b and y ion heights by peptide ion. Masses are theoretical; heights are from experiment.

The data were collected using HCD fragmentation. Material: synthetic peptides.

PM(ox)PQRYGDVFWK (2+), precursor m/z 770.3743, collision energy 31
147.1128   53 = y1 / 245.0954   76 = b2 / 333.1921   100 = y2 / 480.2605   29 = y3 / 481.2134   28 = b8++ / 530.7477   32 = b9++ / 579.3289   47 = y4 / 604.2819   29 = b10++
626.3079   6 = b5 / 648.3302   54 = y10++ / 721.8479   9 = y11++ / 789.3712   4 = b6 / 846.3927   4 = b7 / 914.4407   6 = y7 / 961.4196   47 = b8 / 1060.4880   24 = b9
1070.5417   7 = y8 / 1207.5564   64 = b10 / 1295.6531   93 = y10 / 1393.6357   9 = b11

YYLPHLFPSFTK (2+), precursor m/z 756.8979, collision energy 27
147.1128   8 = y1 / 248.1605   10 = y2 / 327.1339   84 = b2 / 395.2289   3 = y3 / 440.2180   13 = b3 / 482.2609   2 = y4 / 488.7662   25 = y8++ / 537.2925   100 = y9++
579.3137   26 = y5 / 593.8346   23 = y10++ / 674.3297   4 = b5 / 675.3663   4 = y11++ / 726.3821   22 = y6 / 787.4138   7 = b6 / 839.4662   17 = y7 / 934.4822   10 = b7
976.5251   12 = y8 / 1073.5779   73 = y9 / 1118.5669   1 = b9 / 1186.6619   9 = y10 / 1265.6354   3 = b10 / 1349.7252   1 = y11 / 1366.6830   1 = b11

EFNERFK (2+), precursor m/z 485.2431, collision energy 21
147.1128   24 = y1 / 277.1183   32 = b2 / 290.1661   1 = y4++ / 294.1812   15 = y2 / 347.1876   24 = y5++ / 391.1612   5 = b3 / 420.7218   100 = y6++ / 450.2823   35 = y3
520.2038   8 = b4 / 579.3250   22 = y4 / 693.3679   93 = y5 / 823.3734   21 = b6

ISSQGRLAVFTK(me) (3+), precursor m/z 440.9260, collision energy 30
161.1284   4 = y1 / 201.1234   3 = b2 / 262.1761   4 = y2 / 409.2445   3 = y3 / 453.2820   3 = y8++ / 508.3130   2 = y4 / 517.3113   3 = y9++ / 560.8273   34 = y10++
579.3501   2 = y5 / 604.3433   100 = y11++ / 692.4341   2 = y6

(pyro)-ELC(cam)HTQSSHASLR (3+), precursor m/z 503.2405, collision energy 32
175.1190   20 = y1 / 225.1234   7 = b2 / 288.2030   4 = y2 / 292.1692   45 = y5++ / 335.6852   11 = y6++ / 375.2350   34 = y3 / 376.1632   2 = b6++ / 379.2012   14 = y7++
385.1540   10 = b3 / 419.6793   3 = b7++ / 443.2305   6 = y8++ / 446.2722   100 = y4 / 493.7543   43 = y9++ / 522.2130   13 = b4 / 531.7247   11 = b9++ / 562.2838   27 = y10++
567.2433   4 = b10++ / 583.3311   29 = y5 / 610.7593   4 = b11++ / 623.2606   13 = b5 / 642.2991   8 = y11++ / 670.3631   12 = y6 / 751.3192   9 = b6 / 757.3951   18 = y7
838.3512   6 = b7 / 885.4537   4 = y8 / 925.3832   6 = b8 / 986.5014   4 = y9

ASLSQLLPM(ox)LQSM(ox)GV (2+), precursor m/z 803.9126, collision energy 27
272.1605   1 = b3 / 322.1431   4 = y3 / 359.1925   2 = b4 / 409.1751   7 = y4 / 487.2511   6 = b5 / 537.2337   3 = y5 / 600.3351   18 = b6 / 713.4192   17 = b7
894.4059   100 = y8 / 957.5074   2 = b9 / 1007.4900   13 = y9 / 1120.5741   2 = y10 / 1198.6500   1 = b11